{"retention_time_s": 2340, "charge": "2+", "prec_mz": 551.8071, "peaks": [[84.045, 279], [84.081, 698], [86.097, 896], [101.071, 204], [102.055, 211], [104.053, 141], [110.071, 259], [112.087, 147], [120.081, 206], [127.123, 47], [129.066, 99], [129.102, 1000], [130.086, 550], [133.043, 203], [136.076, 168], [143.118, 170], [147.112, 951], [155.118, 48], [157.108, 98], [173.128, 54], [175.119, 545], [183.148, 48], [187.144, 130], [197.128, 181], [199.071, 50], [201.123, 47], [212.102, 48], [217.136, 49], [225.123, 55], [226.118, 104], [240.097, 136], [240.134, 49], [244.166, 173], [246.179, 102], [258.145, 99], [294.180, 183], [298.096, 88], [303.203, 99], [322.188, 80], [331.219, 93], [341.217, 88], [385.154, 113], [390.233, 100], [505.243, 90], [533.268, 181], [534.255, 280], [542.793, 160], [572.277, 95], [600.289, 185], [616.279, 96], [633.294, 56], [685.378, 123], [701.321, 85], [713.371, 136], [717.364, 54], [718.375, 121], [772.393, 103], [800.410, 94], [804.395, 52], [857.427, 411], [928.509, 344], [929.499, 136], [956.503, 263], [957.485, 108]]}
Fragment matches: 84.045 is immonium Q-17; 84.081 is immonium K-17; 86.097 is immonium L/I; 101.071 is immonium Q; 104.053 is immonium M; 112.087 is immonium R-17; 129.102 is y1-18; 130.086 is y1-17; 147.112 is y1; 240.134 is internal-ISG-18; 246.179 is y2; 258.145 is internal-ISG; 303.203 is y3; 390.233 is y4; 542.793 is parent-18^2; 600.289 is b5; 685.378 is a6; 713.371 is b6; 800.410 is b7; 857.427 is b8; 928.509 is y9-18; 956.503 is b9
Top hit: RPMSQISGVK
Est. probability: 99%
Modified residues: none | Explained intensity: 57% | Bond coverage: 5 of 9 | From protein: 3',5'-cyclic-AMP phosphodiesterase 4D (Pde4d, Q01063) | Position in protein: 298-307

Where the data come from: Taxon: Mus musculus. Conditions of this sample: material: whole brain lysate immunoprecipitate; treatment: anti-Gαo IP, GTPγS; dose: 100 µM nucleotide; extract: gel plug in-gel tryptic digest. Digest: trypsin. Note that the instrument was Q Exactive Plus.